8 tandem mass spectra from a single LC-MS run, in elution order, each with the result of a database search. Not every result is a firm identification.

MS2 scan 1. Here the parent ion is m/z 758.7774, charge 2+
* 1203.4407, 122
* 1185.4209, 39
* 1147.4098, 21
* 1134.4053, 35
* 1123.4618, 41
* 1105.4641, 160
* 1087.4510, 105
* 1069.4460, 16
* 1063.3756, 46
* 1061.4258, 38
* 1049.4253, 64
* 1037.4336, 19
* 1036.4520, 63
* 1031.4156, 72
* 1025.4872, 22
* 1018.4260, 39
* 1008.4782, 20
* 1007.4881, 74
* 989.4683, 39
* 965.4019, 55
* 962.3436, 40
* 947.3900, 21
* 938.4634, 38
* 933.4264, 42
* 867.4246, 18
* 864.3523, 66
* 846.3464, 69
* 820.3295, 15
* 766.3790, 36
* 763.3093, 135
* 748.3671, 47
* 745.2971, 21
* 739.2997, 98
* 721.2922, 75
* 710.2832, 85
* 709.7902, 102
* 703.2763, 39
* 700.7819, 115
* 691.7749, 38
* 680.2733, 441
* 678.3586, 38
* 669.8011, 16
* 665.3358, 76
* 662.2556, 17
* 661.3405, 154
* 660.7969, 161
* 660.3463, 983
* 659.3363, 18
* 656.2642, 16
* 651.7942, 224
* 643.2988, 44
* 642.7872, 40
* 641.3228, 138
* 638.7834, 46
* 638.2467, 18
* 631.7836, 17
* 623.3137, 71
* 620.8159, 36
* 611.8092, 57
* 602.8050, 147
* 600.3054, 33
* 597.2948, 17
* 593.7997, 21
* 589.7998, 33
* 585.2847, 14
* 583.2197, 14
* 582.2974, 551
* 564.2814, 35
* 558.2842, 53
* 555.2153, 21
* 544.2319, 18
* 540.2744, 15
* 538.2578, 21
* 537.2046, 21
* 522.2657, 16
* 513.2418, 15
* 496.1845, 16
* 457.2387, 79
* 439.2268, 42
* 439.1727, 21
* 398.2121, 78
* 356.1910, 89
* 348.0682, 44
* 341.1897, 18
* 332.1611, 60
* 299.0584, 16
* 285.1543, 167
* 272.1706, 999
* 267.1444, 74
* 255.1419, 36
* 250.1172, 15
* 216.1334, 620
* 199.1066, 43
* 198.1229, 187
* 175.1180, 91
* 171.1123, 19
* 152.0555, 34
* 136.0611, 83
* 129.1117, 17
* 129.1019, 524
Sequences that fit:
1) SKS(ph)ATTT(ph)PSGS(ph)PR (prob. 98%)
Mods: phosphorylation on S3, phosphorylation on T7 and phosphorylation on S11
Chemical formula: C51H92N17O30P3
Calculated mass: 1515.5409 Da
Share of listed intensity explained: 48%
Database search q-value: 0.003
Explained peaks: imm(R) at 129.1117, y1 at 175.1180, b2-H2O at 198.1229, b2-NH3 at 199.1066, b2 at 216.1334, y2-NH3 at 255.1419, y2 at 272.1706, b3-H3PO4 at 285.1543, y3-H3PO4 at 341.1897, b4-H3PO4 at 356.1910, y4-H3PO4 at 398.2121, y3 at 439.1727, b5-H3PO4 at 457.2387, y4 at 496.1845, b5-H2O at 537.2046, b5 at 555.2153, b6-H3PO4 at 558.2842, y6-H3PO4 at 582.2974, y5 at 583.2197, b6-H2O at 638.2467, b6 at 656.2642, y6-H2O at 662.2556, y6 at 680.2733, precursor-H3PO4++ at 709.7902, b7-H3PO4 at 739.2997, y7-H3PO4 at 763.3093, y8-H3PO4 at 864.3523, y8 at 962.3436, y9-H3PO4 at 965.4019, y10-H3PO4 at 1036.4520, y9 at 1063.3756, y10 at 1134.4053, b11-H3PO4 at 1147.4098, y11-H3PO4 at 1203.4407

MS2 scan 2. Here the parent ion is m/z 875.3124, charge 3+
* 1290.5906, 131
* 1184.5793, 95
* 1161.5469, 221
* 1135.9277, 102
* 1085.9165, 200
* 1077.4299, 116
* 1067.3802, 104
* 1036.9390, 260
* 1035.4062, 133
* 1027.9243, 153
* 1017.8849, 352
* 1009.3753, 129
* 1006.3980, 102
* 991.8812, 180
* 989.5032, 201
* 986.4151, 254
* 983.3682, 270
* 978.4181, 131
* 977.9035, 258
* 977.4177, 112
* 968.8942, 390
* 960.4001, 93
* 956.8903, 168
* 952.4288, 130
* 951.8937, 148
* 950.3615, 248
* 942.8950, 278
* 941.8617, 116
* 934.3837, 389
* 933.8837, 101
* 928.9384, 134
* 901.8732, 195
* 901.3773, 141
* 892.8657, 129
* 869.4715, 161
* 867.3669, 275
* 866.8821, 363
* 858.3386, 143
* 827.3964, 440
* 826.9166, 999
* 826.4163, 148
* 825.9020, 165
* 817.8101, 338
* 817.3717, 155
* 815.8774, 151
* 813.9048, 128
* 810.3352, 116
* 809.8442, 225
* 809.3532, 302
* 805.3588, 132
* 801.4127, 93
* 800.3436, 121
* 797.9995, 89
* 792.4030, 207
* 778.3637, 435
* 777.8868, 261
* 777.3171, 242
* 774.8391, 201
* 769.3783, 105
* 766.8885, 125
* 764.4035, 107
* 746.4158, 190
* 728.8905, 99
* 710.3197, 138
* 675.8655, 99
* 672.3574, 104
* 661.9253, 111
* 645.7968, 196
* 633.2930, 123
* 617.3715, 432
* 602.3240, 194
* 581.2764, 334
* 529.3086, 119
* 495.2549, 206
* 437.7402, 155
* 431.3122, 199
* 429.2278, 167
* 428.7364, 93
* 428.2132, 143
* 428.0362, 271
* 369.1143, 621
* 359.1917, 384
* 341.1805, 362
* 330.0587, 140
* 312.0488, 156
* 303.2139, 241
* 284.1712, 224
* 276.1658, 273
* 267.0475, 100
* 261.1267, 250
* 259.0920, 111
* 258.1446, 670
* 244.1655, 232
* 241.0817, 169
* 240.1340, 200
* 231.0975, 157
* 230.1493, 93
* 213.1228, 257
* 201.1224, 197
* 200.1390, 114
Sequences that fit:
1) TGVTST(ph)S(ph)DS(ph)EEEGDDQEGEKKR (prob. 40%)
2) TGVTS(ph)TS(ph)DS(ph)EEEGDDQEGEKKR (prob. 25%)
3) TGVT(ph)STS(ph)DS(ph)EEEGDDQEGEKKR (prob. 20%)
4) T(ph)GVTSTS(ph)DS(ph)EEEGDDQEGEKKR (prob. 10%)
Too few site-determining ions to place the modification firmly.
Explained peaks, assuming the first: a3 at 230.1493, b3-H2O at 240.1340, b3 at 258.1446, y2 at 303.2139, b4-H2O at 341.1805, b4 at 359.1917, b5-H2O at 428.2132, y7-H2O++ at 428.7364, y7-NH3++ at 429.2278, y3 at 431.3122, y7++ at 437.7402, y8++ at 495.2549, y10++ at 581.2764, y5 at 617.3715, y11++ at 645.7968, y12++ at 710.3197, y6 at 746.4158, y13++ at 774.8391, y14-H3PO4++ at 809.3532, y14++ at 858.3386, y16-H3PO4++ at 950.3615, y8 at 989.5032, y10 at 1161.5469, y11 at 1290.5906

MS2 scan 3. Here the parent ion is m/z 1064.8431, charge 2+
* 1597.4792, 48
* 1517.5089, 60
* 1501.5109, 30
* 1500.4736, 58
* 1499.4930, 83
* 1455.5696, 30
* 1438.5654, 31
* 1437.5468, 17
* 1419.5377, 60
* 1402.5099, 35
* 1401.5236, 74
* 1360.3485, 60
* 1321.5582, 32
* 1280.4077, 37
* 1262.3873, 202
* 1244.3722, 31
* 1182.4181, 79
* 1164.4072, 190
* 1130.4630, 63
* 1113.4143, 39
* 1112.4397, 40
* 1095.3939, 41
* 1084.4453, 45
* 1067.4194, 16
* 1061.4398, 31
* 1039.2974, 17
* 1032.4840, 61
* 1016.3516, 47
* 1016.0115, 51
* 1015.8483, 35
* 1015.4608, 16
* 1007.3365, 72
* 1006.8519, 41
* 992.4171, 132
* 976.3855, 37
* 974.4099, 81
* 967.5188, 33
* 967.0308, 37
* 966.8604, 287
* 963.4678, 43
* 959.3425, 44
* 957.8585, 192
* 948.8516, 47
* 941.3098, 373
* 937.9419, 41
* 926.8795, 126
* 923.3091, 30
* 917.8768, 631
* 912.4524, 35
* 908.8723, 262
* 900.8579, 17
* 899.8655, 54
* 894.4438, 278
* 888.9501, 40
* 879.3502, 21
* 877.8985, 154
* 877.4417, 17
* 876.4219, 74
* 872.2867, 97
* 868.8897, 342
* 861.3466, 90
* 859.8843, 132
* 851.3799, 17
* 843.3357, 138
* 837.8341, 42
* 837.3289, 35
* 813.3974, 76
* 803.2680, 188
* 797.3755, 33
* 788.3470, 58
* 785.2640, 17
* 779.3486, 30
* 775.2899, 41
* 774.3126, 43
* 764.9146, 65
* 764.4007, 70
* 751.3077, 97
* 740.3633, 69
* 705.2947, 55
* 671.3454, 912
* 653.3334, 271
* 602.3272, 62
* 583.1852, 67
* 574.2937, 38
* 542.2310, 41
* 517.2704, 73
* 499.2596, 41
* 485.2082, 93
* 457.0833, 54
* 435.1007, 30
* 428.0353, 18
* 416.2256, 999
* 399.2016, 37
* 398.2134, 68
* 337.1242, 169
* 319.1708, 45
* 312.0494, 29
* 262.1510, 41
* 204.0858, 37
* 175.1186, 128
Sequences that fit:
1) SGDRS(ph)GYS(ph)S(ph)PGS(ph)PGTPGSR (prob. 70%)
2) S(ph)GDRSGYS(ph)S(ph)PGS(ph)PGTPGSR (prob. 20%)
Too few site-determining ions to place the modification firmly.
Protein match: Microtubule-associated protein tau (MAPT, P57786)
Organism: Macaca mulatta
Explained peaks, assuming the first: y1 at 175.1186, y2 at 262.1510, y3 at 319.1708, y4-H2O at 398.2134, y4-NH3 at 399.2016, y4 at 416.2256, b5-H3PO4 at 485.2082, y5-H2O at 499.2596, y5 at 517.2704, b6-H3PO4 at 542.2310, y6 at 574.2937, b5 at 583.1852, y7-H2O at 653.3334, y7 at 671.3454, b7-H3PO4 at 705.2947, y8-H3PO4 at 740.3633, b7-H2O at 785.2640, b7 at 803.2680, b8-H3PO4 at 872.2867, y10-H3PO4 at 894.4438, y10-H2O at 974.4099, y10 at 992.4171, precursor-H3PO4++ at 1015.8483, precursor-H3PO4++ isotope at 1016.3516, b9-H3PO4 at 1039.2974, y11-H3PO4 at 1061.4398, b12-H3PO4 at 1360.3485

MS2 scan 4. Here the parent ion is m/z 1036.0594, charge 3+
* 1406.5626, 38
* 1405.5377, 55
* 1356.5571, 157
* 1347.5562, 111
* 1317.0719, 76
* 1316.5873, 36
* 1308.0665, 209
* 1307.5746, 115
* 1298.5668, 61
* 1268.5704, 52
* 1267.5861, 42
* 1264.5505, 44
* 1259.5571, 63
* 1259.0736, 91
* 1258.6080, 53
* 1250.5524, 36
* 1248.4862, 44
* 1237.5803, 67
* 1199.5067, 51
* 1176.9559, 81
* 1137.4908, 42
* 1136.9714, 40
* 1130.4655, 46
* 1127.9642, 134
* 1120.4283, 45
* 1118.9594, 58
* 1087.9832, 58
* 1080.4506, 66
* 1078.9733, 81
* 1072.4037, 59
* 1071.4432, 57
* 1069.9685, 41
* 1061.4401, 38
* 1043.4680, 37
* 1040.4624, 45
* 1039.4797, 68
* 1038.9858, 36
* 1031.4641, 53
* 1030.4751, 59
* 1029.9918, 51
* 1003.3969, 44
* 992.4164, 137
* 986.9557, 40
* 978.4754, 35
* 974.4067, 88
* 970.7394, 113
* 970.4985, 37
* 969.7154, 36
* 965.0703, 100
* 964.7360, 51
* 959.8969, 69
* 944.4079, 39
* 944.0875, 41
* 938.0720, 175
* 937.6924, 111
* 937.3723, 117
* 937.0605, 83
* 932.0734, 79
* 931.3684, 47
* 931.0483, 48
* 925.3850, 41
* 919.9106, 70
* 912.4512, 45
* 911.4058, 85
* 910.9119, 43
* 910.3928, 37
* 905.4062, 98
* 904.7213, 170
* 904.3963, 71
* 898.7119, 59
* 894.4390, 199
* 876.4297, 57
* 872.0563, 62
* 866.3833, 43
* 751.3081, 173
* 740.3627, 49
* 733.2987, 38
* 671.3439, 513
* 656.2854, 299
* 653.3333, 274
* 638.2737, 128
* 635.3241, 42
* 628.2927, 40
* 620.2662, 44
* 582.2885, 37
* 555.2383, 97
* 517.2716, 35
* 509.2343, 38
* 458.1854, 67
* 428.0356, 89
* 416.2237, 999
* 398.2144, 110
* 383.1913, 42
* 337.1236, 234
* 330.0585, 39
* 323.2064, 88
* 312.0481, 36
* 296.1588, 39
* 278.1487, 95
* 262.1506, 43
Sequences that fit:
1) TPPSSGEPPKSGDRS(ph)GYS(ph)S(ph)PGS(ph)PGTPGSR (prob. 40%)
2) TPPSSGEPPKSGDRSGY(ph)S(ph)S(ph)PGS(ph)PGTPGSR (prob. 30%)
3) TPPSSGEPPKSGDRS(ph)GY(ph)SS(ph)PGS(ph)PGTPGSR (prob. 15%)
Too few site-determining ions to place the modification firmly.
Explained peaks, assuming the first: y2 at 262.1506, b3-H2O at 278.1487, b3 at 296.1588, internal-PPK at 323.2064, b4 at 383.1913, y4-H2O at 398.2144, y4 at 416.2237, internal-PSSGE at 458.1854, b6-H2O at 509.2343, y5 at 517.2716, internal-PPSSGE at 555.2383, internal-PPKSGD at 582.2885, a7 at 628.2927, b7-H2O at 638.2737, y7-H2O at 653.3333, b7 at 656.2854, y7 at 671.3439, y8-H3PO4 at 740.3627, y10-H3PO4 at 894.4390, b18-H3PO4++ at 925.3850, y10-H2O at 974.4067, y10 at 992.4164, precursor-H3PO4+++ at 1003.3969, y11-H3PO4 at 1061.4401, y22-H3PO4++ at 1176.9559, y27-H3PO4++ at 1405.5377

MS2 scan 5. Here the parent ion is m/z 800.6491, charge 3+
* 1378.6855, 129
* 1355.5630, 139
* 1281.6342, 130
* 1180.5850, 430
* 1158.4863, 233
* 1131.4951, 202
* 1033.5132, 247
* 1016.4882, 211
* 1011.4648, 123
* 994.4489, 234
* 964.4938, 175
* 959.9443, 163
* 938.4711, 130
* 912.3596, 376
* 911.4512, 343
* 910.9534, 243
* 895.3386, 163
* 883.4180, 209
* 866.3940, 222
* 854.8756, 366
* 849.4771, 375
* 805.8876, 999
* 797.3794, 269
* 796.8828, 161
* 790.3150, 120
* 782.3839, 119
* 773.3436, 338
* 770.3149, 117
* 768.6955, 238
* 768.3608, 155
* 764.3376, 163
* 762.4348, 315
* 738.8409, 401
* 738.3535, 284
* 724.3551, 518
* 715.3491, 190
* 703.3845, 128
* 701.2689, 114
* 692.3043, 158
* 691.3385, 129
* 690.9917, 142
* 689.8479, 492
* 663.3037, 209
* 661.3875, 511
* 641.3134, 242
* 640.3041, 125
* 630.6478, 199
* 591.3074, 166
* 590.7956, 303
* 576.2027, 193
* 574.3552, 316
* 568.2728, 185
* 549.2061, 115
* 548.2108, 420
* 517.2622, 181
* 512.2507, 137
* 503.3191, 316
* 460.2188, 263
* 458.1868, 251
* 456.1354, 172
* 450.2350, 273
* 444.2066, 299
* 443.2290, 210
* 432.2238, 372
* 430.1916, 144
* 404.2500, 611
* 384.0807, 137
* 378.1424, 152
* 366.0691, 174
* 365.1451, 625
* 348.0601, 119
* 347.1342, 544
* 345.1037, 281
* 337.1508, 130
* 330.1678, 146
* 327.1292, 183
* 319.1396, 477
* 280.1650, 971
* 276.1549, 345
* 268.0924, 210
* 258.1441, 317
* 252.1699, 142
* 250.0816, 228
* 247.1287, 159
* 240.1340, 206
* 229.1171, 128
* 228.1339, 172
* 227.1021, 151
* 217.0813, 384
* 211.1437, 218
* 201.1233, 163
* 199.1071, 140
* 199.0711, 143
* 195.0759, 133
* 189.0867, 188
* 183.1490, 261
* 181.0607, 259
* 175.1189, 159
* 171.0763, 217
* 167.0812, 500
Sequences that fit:
1) ESS(ph)PLYS(ph)PTFS(ph)DSTSAVKEK (prob. 95%)
Mods: phosphorylation on S3, phosphorylation on S7 and phosphorylation on S11
Chemical formula: C94H149N22O45P3
Calculated mass: 2398.9260 Da
Share of listed intensity explained: 31%
Explained peaks: a2 at 189.0867, b2-H2O at 199.0711, b2 at 217.0813, y2-H2O at 258.1441, y2 at 276.1549, b3-H2O at 366.0691, internal-S(ph)PL at 378.1424, b3 at 384.0807, y3 at 404.2500, y4 at 503.3191, y10-H3PO4++ at 517.2622, y5 at 574.3552, b5-H2O at 576.2027, y11-H3PO4++ at 590.7956, y12-H3PO4++ at 641.3134, y6 at 661.3875, y13-H3PO4++ at 689.8479, y13++ at 738.8409, y7 at 762.4348, y14-H3PO4++ at 773.3436, y15-H3PO4++ at 854.8756, y17-H3PO4++ at 959.9443, y9 at 964.4938, y10-H3PO4 at 1033.5132, y10 at 1131.4951, y11-H3PO4 at 1180.5850, y12-H3PO4 at 1281.6342, y13-H3PO4 at 1378.6855

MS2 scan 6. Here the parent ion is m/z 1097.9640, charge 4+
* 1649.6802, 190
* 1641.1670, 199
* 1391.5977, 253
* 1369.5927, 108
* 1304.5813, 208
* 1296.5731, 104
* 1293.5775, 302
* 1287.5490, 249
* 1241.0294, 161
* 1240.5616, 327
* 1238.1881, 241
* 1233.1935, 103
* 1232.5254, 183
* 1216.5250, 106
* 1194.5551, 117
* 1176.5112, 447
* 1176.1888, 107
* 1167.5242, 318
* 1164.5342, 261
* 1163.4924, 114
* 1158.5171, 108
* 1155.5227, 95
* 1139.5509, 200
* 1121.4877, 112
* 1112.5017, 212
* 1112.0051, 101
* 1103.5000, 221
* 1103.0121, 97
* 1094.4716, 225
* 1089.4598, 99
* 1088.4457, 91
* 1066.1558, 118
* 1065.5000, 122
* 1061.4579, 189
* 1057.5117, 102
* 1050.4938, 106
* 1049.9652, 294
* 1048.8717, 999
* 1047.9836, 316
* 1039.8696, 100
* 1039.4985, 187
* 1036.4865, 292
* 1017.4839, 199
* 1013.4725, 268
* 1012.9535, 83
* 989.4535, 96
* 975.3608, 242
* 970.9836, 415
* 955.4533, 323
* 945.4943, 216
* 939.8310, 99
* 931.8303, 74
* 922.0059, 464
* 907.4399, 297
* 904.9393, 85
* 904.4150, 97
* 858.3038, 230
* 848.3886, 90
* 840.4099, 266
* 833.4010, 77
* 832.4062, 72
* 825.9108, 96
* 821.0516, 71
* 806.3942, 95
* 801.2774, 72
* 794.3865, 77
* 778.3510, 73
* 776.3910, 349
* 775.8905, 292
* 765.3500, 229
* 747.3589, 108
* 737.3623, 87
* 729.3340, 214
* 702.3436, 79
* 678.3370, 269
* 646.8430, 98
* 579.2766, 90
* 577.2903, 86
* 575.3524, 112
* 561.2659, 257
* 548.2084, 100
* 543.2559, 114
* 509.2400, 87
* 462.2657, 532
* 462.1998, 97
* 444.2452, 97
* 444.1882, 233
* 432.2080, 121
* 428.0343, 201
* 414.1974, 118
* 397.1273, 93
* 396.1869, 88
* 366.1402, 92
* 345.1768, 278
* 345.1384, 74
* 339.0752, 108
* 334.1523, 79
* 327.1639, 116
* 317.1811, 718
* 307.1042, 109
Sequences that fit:
1) STGVSFWTQDS(ph)DENEQEQQSDTEEGSNKKETQTDSISR as its M+1 isotope (prob. 50%)
2) STGVSFWTQDSDENEQEQQS(ph)DTEEGSNKKETQTDSISR as its M+1 isotope (prob. 25%)
3) STGVSFWT(ph)QDSDENEQEQQSDTEEGSNKKETQTDSISR as its M+1 isotope (prob. 10%)
4) something else (prob. 15%)
Too few site-determining ions to place the modification firmly.
Protein match: Protein phosphatase 1 regulatory subunit (PPP1R12A, I0FRY0)
Organism: Macaca mulatta
Explained peaks, assuming the first: a4 at 317.1811, b4-H2O at 327.1639, internal-TQD at 345.1384, b4 at 345.1768, b5-H2O at 414.1974, b5 at 432.2080, y4 at 462.2657, b6-H2O at 561.2659, y5 at 577.2903, b6 at 579.2766, y11++ at 646.8430, y6 at 678.3370, a7 at 737.3623, b7 at 765.3500, y14++ at 775.8905, y14++ isotope at 776.3910, y7 at 806.3942, y15++ at 840.4099, b8-H2O at 848.3886, y16++ at 904.9393, y8 at 907.4399, y17++ at 955.4533, y18++ at 1012.9535, y9 at 1036.4865, y19-NH3++ at 1047.9836, y20-NH3++ at 1112.0051, y20-NH3++ isotope at 1112.5017, y22-NH3++ at 1240.5616, y23-NH3++ at 1304.5813

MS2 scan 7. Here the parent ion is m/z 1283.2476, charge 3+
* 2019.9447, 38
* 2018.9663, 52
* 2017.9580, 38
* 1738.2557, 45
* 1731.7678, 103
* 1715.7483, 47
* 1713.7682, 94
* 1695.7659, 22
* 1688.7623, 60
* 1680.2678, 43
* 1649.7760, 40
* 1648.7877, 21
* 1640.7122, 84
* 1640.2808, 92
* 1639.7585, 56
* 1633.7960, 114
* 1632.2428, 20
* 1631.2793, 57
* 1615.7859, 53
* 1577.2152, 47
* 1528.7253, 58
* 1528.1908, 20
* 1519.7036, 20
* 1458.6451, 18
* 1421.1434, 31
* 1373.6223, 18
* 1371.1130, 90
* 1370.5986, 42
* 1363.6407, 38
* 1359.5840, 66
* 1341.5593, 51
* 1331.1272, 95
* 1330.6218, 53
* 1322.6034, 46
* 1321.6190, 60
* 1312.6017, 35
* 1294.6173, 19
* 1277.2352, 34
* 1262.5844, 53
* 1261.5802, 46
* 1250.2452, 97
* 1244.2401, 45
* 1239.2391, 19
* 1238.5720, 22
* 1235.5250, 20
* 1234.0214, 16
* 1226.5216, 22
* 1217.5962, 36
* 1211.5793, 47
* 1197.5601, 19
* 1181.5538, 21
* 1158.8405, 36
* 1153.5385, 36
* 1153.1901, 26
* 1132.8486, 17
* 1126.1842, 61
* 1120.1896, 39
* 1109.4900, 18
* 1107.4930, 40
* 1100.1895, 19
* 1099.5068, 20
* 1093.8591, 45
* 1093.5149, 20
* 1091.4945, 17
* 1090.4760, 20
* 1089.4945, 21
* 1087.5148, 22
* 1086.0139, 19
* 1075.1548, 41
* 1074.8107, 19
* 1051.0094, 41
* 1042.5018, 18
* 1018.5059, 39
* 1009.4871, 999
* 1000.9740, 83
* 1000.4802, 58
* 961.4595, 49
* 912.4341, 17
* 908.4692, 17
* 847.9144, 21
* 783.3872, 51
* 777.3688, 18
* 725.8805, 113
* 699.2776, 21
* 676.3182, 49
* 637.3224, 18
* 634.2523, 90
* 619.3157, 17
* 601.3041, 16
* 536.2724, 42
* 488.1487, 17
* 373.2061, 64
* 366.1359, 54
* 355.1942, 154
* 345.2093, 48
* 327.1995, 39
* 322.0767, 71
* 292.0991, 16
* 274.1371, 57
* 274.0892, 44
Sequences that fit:
1) ATTVPGS(ph)PSKTPEEVST(ph)PPEEDRLYLQTPTSSER as its M+1 isotope (prob. 80%)
2) ATTVPGSPS(ph)KTPEEVST(ph)PPEEDRLYLQTPTSSER as its M+1 isotope (prob. 5%)
3) something else (prob. 15%)
Too few site-determining ions to place the modification firmly.
Explained peaks, assuming the first: b3 at 274.1371, internal-PGS(ph) at 322.0767, internal-KTP at 327.1995, a4 at 345.2093, b4-H2O at 355.1942, b4 at 373.2061, internal-PGS(ph)PSK at 634.2523, y6 at 676.3182, y12++ at 725.8805, y7 at 777.3688, y13++ at 783.3872, y14++ at 847.9144, b10-H3PO4 at 908.4692, y15++ at 912.4341, y17-H2O++ at 1000.4802, y17-NH3++ at 1000.9740, y17++ at 1009.4871, y9 at 1018.5059, y18-H3PO4++ at 1051.0094, b11-H2O at 1089.4945, b11-NH3 at 1090.4760, y18-NH3++ at 1091.4945, b11 at 1107.4930, y10 at 1181.5538, precursor-H3PO4+++ at 1250.2452, precursor-NH3+++ at 1277.2352, y23-H3PO4++ at 1321.6190, y23++ at 1370.5986, y24++ at 1421.1434, y26-H2O++ at 1519.7036, y27++ at 1577.2152, y30-H3PO4++ at 1688.7623, b17-H3PO4 at 1731.7678, y17 at 2017.9580, y17 isotope at 2018.9663

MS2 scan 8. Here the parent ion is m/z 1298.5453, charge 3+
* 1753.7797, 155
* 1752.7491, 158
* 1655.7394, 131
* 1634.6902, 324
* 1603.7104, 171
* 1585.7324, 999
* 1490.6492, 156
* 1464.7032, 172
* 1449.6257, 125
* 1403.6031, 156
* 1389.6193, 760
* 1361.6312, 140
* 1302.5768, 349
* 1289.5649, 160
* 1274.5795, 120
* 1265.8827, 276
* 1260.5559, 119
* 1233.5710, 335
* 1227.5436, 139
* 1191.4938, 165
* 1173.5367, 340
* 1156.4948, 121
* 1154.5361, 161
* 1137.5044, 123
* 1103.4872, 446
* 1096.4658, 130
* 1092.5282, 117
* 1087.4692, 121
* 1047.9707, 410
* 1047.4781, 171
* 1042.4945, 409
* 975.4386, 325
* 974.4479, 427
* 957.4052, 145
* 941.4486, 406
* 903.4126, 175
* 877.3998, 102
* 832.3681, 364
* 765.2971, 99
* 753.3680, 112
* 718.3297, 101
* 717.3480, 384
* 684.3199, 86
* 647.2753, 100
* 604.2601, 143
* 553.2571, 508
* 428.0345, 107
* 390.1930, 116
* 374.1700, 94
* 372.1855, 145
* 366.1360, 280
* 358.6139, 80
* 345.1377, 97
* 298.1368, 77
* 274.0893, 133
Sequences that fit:
1) GAESPFEEKSEKQSS(ph)PDQVS(ph)PVSEMTSTSLYQDK as its M+1 isotope (prob. 75%)
2) GAESPFEEKSEKQS(ph)SPDQVS(ph)PVSEMTSTSLYQDK as its M+1 isotope (prob. 10%)
3) something else (prob. 15%)
Too few site-determining ions to place the modification firmly.
Explained peaks, assuming the first: b4 at 345.1377, y3-H2O at 372.1855, internal-PFE at 374.1700, y3 at 390.1930, y4 at 553.2571, internal-PFEEKS at 718.3297, y6 at 753.3680, y16-H3PO4++ at 877.3998, y8 at 941.4486, b17++ at 957.4052, b9 at 975.4386, y9 at 1042.4945, y19-H3PO4++ at 1047.4781, y19-H3PO4++ isotope at 1047.9707, y19-H2O++ at 1087.4692, y19++ at 1096.4658, y10-NH3 at 1156.4948, y10 at 1173.5367, b11 at 1191.4938, y11 at 1302.5768, y12 at 1389.6193, y14 at 1585.7324, b15-H3PO4 at 1603.7104, y15 at 1752.7491

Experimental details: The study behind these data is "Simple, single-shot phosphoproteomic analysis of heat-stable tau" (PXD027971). Organisms in this study: Macaca mulatta and Rattus norvegicus. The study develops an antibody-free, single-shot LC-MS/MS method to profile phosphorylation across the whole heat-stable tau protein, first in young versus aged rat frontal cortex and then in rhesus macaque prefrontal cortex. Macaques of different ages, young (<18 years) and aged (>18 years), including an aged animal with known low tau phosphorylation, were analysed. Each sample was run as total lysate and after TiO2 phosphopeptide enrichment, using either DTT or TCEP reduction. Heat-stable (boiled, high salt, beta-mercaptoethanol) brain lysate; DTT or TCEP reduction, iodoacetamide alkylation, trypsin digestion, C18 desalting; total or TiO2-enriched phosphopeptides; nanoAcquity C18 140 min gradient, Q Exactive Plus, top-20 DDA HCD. The sample: material: dorsolateral prefrontal cortex; time: 25.3 years of age; age group: aged; extract: heat-stable fraction, TiO2 phosphopeptide enrichment. Digested with trypsin.